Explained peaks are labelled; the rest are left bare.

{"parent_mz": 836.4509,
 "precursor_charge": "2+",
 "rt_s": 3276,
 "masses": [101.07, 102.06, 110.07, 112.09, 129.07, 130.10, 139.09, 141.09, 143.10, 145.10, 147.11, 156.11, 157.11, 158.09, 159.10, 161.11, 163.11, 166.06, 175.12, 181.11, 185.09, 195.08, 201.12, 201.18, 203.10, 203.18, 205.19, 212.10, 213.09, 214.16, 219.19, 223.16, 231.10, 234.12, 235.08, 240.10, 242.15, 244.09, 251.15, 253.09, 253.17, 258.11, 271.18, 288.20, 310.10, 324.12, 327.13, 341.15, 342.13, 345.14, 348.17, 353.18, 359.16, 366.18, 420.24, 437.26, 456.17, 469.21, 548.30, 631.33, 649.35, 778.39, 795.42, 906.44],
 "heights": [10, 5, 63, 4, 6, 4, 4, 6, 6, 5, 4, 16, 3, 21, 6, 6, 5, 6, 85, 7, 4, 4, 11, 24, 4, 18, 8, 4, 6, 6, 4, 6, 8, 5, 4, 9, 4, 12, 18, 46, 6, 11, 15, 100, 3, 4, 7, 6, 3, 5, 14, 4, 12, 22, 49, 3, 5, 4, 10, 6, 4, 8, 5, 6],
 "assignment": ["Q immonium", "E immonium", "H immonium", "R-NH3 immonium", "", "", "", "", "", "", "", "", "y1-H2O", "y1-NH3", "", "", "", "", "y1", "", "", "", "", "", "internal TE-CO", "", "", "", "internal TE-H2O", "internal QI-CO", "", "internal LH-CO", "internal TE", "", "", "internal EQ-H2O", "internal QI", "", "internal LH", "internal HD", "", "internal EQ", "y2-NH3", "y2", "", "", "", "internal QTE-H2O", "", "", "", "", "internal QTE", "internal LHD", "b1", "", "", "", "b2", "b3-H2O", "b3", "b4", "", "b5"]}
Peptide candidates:
* (itraq8)-DQTEQILHDIR [0.99]
Modified residues: an iTRAQ 8-plex tag on the N-terminus
Molecular formula: C64[13C]7H118N21[15N]O24
Calculated mass: 1670.8895 Da
Matched intensity: 70%
Order not shown by the fragments: I6-D9

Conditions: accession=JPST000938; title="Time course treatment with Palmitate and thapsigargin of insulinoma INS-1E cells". The sample was prepared from Rattus rattus. The sample: material: INS-1E insulinoma cells; strain: INS-1E. Enzymatic digestion was performed using trypsin. Mass spectrometer LTQ Orbitrap Velos, fragmentation HCD.